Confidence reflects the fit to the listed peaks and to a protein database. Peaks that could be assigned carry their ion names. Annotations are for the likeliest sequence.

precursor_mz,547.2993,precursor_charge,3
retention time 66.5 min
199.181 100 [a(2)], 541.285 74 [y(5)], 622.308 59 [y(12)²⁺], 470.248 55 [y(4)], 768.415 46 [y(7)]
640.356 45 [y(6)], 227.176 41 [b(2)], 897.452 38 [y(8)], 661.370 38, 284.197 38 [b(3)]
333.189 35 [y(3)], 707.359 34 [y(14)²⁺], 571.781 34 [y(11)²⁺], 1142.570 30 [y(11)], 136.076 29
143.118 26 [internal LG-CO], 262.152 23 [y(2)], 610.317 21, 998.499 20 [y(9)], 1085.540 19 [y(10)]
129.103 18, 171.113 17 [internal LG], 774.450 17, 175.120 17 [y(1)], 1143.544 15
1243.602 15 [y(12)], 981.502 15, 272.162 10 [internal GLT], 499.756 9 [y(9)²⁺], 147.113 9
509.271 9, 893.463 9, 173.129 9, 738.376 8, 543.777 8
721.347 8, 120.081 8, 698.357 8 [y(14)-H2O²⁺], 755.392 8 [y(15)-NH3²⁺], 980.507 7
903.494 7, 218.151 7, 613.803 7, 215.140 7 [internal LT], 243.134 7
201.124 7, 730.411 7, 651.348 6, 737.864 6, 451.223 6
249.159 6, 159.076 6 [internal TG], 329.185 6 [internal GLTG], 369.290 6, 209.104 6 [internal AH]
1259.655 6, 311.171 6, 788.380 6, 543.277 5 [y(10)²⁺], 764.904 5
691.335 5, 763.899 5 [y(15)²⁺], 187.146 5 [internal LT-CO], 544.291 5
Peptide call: LLGLTGSTEQVAHASR
Estimated probability: 0.99
Modifications: none; Elemental formula: C69H118N22O24; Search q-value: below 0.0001; Protein match: Protein SCO2 homolog, mitochondrial (Sco2, Q8VCL2); Protein's organism: Mus musculus

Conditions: Sample organism: Mus musculus. Sample conditions: strain: F9; tumor type: teratocarcinoma; extract: membrane-enriched fraction. enzyme=trypsin. Mass spectrometer Q Exactive, fragmentation HCD.